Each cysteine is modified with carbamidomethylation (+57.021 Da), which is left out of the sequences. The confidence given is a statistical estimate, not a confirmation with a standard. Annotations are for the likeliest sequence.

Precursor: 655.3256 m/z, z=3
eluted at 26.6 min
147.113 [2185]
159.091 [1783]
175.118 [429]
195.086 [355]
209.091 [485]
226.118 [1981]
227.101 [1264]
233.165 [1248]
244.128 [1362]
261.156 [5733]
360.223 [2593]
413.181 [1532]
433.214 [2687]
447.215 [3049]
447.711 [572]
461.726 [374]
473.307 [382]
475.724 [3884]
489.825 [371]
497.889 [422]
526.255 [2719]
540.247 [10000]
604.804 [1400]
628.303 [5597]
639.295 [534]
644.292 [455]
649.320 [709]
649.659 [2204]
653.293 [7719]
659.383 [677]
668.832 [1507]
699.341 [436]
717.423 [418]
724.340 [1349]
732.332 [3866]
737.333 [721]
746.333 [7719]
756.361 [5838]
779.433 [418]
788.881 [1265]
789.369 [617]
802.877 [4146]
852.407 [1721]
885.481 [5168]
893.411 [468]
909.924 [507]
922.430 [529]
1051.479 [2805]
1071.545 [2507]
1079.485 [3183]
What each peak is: y1 = 147.113 | y2 = 261.156 | y3 = 360.223 | y4 = 473.307 | y5 = 659.383 | y7 = 885.481 | y9 = 1071.545 | y10^2 = 604.804 | y12^2 = 668.832 | b6 = 628.303 | b7 = 699.341 | b8 = 756.361 | b9 = 893.411 | b9^2 = 447.215 | b10^2 = 475.724 | b11 = 1079.485 | b11^2 = 540.247 | b13^2 = 653.293 | b14^2 = 746.333 | b15^2 = 802.877 | b16^2 = 852.407 | y2-NH3 = 244.128 | b13-H2O^2 = 644.292 | b14-H2O^2 = 737.333 | precursor-H2O^3 = 649.320 | internal GH = 195.086 | internal EP-H2O = 209.091 | internal EP = 227.101 | internal PEW = 413.181 | W immonium = 159.091
Suggested sequence: RGEGIDAGHGEPEWIVNK (confidence 99%)
Modified residues: none
Molecular formula: C85H130N26O28
Calculated mass: 1962.9548 Da
Cleavages seen: 11 of 17

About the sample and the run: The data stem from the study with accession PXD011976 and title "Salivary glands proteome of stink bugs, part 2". The sample comes from Nezara viridula. The sample: material: salivary glands; sex and stage: mature female; extract: soluble protein extract, trypsin digest. The peptides result from digestion with trypsin. What were the spectra measured on? Q Exactive Plus.